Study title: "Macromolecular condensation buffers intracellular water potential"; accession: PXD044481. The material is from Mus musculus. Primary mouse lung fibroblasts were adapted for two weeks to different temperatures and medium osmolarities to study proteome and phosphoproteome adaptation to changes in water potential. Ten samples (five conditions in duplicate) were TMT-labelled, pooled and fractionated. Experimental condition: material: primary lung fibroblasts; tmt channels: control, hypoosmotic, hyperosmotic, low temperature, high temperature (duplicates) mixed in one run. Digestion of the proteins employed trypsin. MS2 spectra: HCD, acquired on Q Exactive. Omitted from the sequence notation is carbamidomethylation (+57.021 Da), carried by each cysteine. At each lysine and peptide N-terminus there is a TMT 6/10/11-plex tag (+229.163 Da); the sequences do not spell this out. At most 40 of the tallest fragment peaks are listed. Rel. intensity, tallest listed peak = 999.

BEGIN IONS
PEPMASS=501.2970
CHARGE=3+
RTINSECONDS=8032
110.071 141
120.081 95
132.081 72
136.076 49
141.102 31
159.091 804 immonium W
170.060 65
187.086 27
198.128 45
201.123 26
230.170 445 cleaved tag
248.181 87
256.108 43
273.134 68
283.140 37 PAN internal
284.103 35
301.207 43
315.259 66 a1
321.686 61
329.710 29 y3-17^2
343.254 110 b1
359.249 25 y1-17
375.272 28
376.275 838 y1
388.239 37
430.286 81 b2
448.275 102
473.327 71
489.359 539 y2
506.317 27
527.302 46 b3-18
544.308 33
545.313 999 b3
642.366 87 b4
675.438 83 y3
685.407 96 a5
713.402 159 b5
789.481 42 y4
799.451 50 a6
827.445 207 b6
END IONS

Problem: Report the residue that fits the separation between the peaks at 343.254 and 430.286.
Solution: Measured gap 87.032 versus residue mass 87.032: a match to serine (S).

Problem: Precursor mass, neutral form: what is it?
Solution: 1500.869 Da, obtained as 3 × (m/z − 1.00728).

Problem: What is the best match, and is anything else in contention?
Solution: LSDPANWLK (confidence 0.99)

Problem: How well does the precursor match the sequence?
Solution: The deviation from the calculated m/z of 501.2975 is -1.0 ppm.

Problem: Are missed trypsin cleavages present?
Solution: Missed sites: 0.

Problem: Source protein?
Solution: Cadherin-2 (Cdh2, P15116), residues 537 to 545.